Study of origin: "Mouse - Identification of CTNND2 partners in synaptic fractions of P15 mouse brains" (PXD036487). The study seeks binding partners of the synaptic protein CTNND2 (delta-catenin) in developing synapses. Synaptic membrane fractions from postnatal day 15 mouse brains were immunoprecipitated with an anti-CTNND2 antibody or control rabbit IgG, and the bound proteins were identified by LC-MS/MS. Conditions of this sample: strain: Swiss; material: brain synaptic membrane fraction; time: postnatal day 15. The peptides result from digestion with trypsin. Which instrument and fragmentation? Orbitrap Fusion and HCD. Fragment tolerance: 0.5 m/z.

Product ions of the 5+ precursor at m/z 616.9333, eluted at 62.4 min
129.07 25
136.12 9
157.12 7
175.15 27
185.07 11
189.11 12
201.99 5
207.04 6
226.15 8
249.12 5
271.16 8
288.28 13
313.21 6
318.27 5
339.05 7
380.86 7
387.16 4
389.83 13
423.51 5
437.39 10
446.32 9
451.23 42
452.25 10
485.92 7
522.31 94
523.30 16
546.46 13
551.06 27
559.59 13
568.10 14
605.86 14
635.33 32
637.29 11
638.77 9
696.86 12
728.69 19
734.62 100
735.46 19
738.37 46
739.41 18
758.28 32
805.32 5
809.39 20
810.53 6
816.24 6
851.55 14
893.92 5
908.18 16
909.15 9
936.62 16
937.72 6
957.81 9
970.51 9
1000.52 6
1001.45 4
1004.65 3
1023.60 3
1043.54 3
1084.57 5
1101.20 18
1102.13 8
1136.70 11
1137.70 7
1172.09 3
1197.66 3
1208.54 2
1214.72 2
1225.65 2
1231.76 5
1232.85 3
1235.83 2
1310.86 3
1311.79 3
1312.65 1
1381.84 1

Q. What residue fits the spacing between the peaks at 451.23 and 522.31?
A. The spacing comes out at 71.08. That corresponds to alanine (A), residue mass 71.04.

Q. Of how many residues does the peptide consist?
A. Residues: 28.

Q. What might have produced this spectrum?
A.
* SNKPIHTIILNPHVHLVGDDAACIAYIR (99%)

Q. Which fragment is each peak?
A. 175.15: y1 | 288.28: y2 | 451.23: y3 | 226.15: y3^2 | 522.31: y4 | 635.33: y5 | 318.27: y5^2 | 738.37: y6 | 809.39: y7 | 201.99: b2 | 389.83: b7^2 | 446.32: b8^2 | 1004.65: b9 | 559.59: b10^2 | 1231.76: b11 | 851.55: b15^2 | 568.10: b15^3 | 908.18: b16^2 | 605.86: b16^3 | 957.81: b17^2 | 638.77: b17^3 | 1043.54: b19^2 | 1101.20: b20^2 | 734.62: b20^3 | 1136.70: b21^2 | 758.28: b21^3 | 1172.09: b22^2 | 157.12: y1-H2O | 185.07: b2-NH3 | 313.21: b3-NH3 | 136.12: imm. Y | 452.25: y3 iso1 | 739.41: y6 iso1 | 810.53: y7 iso1 | 1232.85: b11 iso1